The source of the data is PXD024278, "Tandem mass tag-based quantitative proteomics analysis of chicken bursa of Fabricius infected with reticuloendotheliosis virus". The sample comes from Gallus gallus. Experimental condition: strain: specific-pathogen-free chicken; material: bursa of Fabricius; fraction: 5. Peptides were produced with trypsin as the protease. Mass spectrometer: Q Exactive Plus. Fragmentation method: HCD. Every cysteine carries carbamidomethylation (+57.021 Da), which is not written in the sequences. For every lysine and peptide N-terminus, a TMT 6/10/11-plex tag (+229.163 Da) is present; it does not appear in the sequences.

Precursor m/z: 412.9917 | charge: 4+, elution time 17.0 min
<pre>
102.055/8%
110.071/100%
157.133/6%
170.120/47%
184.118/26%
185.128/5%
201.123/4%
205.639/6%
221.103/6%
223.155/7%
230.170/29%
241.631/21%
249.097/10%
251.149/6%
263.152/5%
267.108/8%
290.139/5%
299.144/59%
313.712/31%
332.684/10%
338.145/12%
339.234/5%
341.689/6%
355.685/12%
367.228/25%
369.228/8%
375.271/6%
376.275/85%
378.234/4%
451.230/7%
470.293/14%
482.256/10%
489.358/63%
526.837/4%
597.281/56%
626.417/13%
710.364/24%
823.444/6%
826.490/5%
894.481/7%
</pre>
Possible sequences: {"HDDLLAEHIK": "99%"}
Modifications: only the fixed ones
Theoretical neutral mass: 1647.9350 Da
Share of listed intensity explained: 88%
Bond coverage: 9 of 9
From protein: Integrator complex subunit 3 (INTS3, A0A8V1AI04)
Location: 902-911
Species: Gallus gallus
Measured neutral mass: 1647.938 Da
Residues the ladder does not order: none
Fragment annotation: E immonium (102.06); H immonium (110.07); internal-LA-28 (157.13); b1^2+ (184.12); internal-LA (185.13); internal-HI-28 (223.16); tag ion (230.17); b2^2+ (241.63); internal-EH-18 (249.10); internal-HI (251.15); internal-EH (267.11); b3-18^2+ (290.14); b3^2+ (299.14); y3^2+ (313.71); internal-AEH (338.15); a1 (339.23); b4^2+ (355.69); b1 (367.23); y4-18^2+ (369.23); y1 (376.28); y4^2+ (378.23); internal-LAEH (451.23); y6^2+ (470.29); b2 (482.26); y2 (489.36); y7^2+ (526.84); b3 (597.28); y3 (626.42); b4 (710.36); b5 (823.44); y5 (826.49); b6 (894.48)